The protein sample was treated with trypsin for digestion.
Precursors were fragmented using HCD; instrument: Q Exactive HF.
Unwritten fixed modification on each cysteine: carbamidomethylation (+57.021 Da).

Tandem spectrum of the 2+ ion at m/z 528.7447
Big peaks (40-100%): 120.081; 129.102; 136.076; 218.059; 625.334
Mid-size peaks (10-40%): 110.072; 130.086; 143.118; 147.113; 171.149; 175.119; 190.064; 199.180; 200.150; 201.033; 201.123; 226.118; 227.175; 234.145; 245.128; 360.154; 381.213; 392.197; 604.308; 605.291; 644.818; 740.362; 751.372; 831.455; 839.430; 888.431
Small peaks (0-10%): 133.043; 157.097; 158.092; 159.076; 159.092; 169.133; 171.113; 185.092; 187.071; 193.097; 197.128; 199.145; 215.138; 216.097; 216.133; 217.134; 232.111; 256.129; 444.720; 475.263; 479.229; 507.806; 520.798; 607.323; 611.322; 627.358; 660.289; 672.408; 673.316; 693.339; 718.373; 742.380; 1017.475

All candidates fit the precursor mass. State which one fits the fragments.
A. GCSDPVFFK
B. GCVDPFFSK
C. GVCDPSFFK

It is B, GCVDPFFSK. In terms of matched b and y ions, the counts are 3 for A, 7 for B and 4 for C.

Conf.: 99%
Matched peaks: 625.334 [y5] | 218.059 [b2] | 129.102 [y1-H2O] | 120.081 [imm F] | 381.213 [y3] | 147.113 [y1] | 740.362 [y6] | 190.064 [a2] | 839.430 [y7] | 234.145 [y2] | 360.154 [int. DPF] | 392.197 [int. PFF] | 130.086 [y1-NH3] | 479.229 [int. PFFS] | 607.323 [y5-H2O] | 256.129 [y4-NH3++] | 133.043 [imm C(cam)] | 216.133 [y2-H2O]
Further peaks fit a co-eluting peptide: VVPSALEHFETAQR, 3+, precursor 528.61. Ions: 175.119 [y1] | 199.145 [b2] | 475.263 [y4] | 604.308 [y5] | 751.372 [y6] | 888.431 [y7] | 1017.475 [y8]